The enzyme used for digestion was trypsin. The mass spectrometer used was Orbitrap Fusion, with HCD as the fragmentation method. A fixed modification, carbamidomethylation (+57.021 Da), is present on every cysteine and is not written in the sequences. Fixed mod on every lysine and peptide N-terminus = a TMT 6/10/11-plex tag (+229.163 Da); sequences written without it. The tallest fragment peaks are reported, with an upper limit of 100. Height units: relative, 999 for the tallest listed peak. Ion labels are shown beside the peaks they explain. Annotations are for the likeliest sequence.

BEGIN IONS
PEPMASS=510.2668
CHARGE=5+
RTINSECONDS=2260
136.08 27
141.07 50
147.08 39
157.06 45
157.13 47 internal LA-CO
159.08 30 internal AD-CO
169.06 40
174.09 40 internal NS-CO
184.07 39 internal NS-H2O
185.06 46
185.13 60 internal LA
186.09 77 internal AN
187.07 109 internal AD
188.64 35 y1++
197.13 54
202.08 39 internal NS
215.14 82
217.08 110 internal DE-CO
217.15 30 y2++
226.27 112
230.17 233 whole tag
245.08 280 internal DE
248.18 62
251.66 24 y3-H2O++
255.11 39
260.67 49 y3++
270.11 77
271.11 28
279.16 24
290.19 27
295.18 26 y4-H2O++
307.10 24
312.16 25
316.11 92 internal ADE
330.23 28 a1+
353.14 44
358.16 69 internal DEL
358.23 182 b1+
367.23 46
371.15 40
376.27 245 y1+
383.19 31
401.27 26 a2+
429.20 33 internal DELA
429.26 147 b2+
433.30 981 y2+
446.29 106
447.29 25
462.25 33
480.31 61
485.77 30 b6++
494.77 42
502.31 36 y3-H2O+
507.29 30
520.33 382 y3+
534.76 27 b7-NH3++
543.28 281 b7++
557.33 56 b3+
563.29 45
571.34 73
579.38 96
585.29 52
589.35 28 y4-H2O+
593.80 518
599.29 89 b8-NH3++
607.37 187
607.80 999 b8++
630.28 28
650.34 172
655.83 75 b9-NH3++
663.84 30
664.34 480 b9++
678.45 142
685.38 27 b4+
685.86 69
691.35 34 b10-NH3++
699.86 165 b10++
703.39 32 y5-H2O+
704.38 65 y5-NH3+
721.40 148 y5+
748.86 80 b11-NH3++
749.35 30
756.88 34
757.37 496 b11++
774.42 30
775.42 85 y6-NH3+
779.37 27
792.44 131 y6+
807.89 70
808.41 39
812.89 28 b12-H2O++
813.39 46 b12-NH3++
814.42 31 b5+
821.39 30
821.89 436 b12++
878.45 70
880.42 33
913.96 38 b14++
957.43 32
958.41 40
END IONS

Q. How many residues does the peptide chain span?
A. It has 19 residues.

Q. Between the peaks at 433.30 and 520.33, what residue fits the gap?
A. The spacing comes out at 87.03. That corresponds to serine (S), residue mass 87.03.

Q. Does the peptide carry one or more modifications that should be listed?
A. No.

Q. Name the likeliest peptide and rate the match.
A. QAQQERDELADEIANSSGK
Chance of being right: 99%

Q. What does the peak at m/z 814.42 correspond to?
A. You are looking at b5+ at m/z 814.42, which corresponds to the first 5 residues (QAQQE), charge 1+.

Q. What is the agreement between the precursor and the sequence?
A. A theoretical m/z of 510.2668 puts the error at -0.1 ppm.

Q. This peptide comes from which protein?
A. Myosin-9 (MYH9, P35579), residues 1698 to 1716.